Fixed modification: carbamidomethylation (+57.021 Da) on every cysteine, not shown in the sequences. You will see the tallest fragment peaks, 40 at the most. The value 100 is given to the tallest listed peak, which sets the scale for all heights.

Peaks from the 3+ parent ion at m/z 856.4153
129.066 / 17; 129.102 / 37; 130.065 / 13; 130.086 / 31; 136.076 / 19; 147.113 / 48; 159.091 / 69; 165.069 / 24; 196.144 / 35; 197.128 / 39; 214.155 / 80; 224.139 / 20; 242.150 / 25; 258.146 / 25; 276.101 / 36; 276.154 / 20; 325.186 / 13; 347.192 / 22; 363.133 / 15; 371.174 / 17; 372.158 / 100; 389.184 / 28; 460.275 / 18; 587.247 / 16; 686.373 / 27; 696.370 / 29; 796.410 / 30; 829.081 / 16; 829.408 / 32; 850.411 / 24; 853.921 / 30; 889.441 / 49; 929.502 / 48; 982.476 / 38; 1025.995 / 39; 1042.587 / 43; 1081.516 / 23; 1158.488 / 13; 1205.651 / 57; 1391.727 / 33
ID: QIM[Oxidation]QSWADAEWYLSRPELAEK
Confidence in the match: 0.99
Modified residues: oxidation on M3
Molecular formula: C115H171N29O36S
Theoretical neutral mass: 2566.2162 Da
Bonds covered: 16 of 20
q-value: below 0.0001
Matched peaks:
129.066 / 17 [?]; 129.102 / 37 [y_1-H2O]; 130.065 / 13 [?]; 130.086 / 31 [y_1-NH3]; 136.076 / 19 [imm(Y)]; 147.113 / 48 [y_1]; 159.091 / 69 [imm(W)]; 165.069 / 24 [?]; 196.144 / 35 [?]; 197.128 / 39 [?]; 214.155 / 80 [a_2]; 224.139 / 20 [b_2-H2O]; 242.150 / 25 [b_2]; 258.146 / 25 [y_2-H2O]; 276.101 / 36 [int. M[Oxidation]Q]; 276.154 / 20 [y_2]; 325.186 / 13 [b_3-CH4SO]; 347.192 / 22 [y_3]; 363.133 / 15 [int. M[Oxidation]QS]; 371.174 / 17 [b_3-H2O]; 372.158 / 100 [b_3-NH3]; 389.184 / 28 [b_3]; 460.275 / 18 [y_4]; 587.247 / 16 [b_5-NH3]; 686.373 / 27 [y_6]; 696.370 / 29 [y_11++]; 796.410 / 30 [y_13++]; 829.081 / 16 [?]; 829.408 / 32 [?]; 850.411 / 24 [p-H2O+++]; 853.921 / 30 [y_14++]; 889.441 / 49 [y_15++]; 929.502 / 48 [y_8]; 982.476 / 38 [y_16++]; 1025.995 / 39 [y_17++]; 1042.587 / 43 [y_9]; 1081.516 / 23 [y_18-NH3++]; 1158.488 / 13 [b_10-H2O]; 1205.651 / 57 [y_10]; 1391.727 / 33 [y_11]

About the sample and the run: The protease used was trypsin. Mass spectrometer: Q Exactive. Fragmentation method: HCD.